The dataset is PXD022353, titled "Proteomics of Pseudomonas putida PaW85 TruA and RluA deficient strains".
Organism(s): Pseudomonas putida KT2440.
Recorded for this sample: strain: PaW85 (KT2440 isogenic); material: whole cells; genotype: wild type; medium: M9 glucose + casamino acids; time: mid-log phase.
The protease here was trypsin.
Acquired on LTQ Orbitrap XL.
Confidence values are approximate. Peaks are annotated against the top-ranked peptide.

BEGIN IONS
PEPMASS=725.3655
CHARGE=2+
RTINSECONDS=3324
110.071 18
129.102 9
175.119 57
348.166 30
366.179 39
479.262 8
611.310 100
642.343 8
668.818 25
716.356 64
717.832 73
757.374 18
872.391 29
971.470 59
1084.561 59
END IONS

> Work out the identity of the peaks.
110.071	imm. H
175.119	y1
348.166	b3-H2O
366.179	b3
479.262	b4
611.310	y10++
642.343	y5
668.818	y11++
716.356	precursor-H2O++
757.374	y6
872.391	y7
971.470	y8
1084.561	y9

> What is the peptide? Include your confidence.
* LN[Deamidated]HLVDDKMHAR 99%